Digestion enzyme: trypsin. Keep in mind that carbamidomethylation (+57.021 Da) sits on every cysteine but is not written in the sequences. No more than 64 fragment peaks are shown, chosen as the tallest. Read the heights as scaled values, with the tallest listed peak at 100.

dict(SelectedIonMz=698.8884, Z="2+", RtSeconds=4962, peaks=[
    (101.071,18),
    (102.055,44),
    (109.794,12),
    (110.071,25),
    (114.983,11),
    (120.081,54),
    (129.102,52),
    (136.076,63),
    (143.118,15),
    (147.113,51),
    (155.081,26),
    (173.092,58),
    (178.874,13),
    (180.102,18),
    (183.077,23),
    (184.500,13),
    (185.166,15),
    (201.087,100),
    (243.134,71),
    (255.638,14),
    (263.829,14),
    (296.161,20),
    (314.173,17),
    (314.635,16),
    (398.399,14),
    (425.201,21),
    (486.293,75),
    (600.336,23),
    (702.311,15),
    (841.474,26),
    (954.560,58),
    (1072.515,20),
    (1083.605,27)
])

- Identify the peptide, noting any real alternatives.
  EALEILQNPEIK - very high

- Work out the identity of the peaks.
  101.071 [imm(Q)], 102.055 [a1], 129.102 [y1-H2O], 147.113 [y1], 173.092 [a2], 183.077 [b2-H2O], 201.087 [b2], 243.134 [LE internal], 296.161 [b3-H2O], 314.173 [b3], 425.201 [b4-H2O], 486.293 [y4], 600.336 [y5], 841.474 [y7], 954.560 [y8], 1083.605 [y9]

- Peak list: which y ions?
  y1, y4, y5, y7, y8 and y9.

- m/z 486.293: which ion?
  The ion observed at m/z 486.293 is y4. It represents the last 4 residues (PEIK), charge 1+.

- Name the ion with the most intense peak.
  Peak at m/z 201.087, assigned b2: the first 2 residues (EA), charge 1+.

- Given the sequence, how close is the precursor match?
  Theoretical m/z = 698.8877, thus error = +0.9 ppm.